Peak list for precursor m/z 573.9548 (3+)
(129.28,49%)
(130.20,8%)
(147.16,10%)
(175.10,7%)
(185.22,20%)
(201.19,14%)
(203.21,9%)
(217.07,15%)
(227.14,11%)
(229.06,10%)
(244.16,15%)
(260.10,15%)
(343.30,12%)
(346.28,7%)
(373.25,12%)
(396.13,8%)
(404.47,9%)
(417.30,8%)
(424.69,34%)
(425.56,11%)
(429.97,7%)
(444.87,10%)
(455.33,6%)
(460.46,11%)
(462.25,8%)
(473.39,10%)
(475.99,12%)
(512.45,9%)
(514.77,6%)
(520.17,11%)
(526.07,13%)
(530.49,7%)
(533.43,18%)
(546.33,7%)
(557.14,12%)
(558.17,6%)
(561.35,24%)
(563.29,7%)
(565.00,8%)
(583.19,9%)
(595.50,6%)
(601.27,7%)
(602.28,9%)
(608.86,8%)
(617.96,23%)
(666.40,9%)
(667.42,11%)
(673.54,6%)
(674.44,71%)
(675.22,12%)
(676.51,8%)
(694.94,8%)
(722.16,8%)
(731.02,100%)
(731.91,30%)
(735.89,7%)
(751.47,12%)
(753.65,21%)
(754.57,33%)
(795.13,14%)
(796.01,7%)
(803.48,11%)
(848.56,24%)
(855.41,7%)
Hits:
1) MKILLAEDDNDMRR (0.99)
Precursor error: -1.0 ppm; Share of listed intensity explained: 33%; Backbone bonds with an ion: 9 of 13; Organism: Methylorubrum extorquens; Observed mass: 1718.843 Da
Explained peaks: 175.10 -> y1; 260.10 -> b2; 346.28 -> y5 2+; 373.25 -> b3; 462.25 -> y3; 526.07 -> y8 2+; 530.49 -> y13 3+; 561.35 -> y9 2+; 563.29 -> b10-H2O 2+; 617.96 -> y10 2+; 674.44 -> y11 2+; 731.02 -> y12 2+; 795.13 -> y13 2+

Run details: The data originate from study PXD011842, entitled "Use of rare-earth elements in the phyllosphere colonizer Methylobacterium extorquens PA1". Source organism: Methylorubrum extorquens PA1. The sample: strain: PA1; material: bacterial cells. The enzyme used for digestion was trypsin. Setup: Orbitrap Fusion, HCD. Fragment tolerance: 0.5 m/z.